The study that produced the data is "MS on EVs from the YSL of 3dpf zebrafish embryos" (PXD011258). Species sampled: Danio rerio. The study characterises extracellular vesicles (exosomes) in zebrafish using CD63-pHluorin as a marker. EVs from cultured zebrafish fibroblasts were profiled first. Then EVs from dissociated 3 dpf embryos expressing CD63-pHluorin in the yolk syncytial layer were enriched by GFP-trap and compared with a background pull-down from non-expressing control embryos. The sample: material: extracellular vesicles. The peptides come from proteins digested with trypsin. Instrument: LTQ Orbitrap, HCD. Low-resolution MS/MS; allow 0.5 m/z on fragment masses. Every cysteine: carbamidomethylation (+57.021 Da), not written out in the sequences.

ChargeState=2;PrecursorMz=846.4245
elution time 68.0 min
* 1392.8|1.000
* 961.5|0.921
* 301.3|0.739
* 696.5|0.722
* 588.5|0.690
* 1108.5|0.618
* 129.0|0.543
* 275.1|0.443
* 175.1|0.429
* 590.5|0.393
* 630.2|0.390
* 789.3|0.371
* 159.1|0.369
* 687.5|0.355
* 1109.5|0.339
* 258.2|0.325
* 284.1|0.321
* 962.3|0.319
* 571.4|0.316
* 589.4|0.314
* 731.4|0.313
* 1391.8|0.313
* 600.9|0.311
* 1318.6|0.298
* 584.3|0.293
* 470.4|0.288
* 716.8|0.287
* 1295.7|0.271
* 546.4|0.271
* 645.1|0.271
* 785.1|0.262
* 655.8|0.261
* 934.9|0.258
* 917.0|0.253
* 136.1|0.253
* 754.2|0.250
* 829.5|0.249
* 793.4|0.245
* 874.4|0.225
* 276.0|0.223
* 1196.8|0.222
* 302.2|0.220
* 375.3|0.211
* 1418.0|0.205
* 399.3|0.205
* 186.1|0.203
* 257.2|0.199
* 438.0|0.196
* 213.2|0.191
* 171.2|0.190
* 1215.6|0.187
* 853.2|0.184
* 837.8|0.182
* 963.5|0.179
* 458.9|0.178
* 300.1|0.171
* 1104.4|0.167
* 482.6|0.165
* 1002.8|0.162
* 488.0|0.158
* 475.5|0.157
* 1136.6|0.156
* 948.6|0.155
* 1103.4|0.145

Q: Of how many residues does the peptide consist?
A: Residues: 15.

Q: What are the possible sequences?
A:
  GKDPWFSDAVNTVQK | 99%

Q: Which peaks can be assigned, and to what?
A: 129.0: y1-18; 159.1: W immonium; 186.1: b2; 257.2: y2-18; 275.1: y2; 284.1: b3-17; 301.3: b3; 438.0: y8^2+; 475.5: y4; 584.3: b5; 696.5: y12^2+; 731.4: b6; 754.2: y13^2+; 874.4: y8; 961.5: y9; 962.3: y9 isotope; 1103.4: b10; 1108.5: y10; 1109.5: y10 isotope; 1318.6: b12; 1391.8: y12

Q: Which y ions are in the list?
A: y2, y4, y8, y9, y10, y12 and y13.

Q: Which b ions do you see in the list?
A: b2, b3, b5, b6, b10 and b12.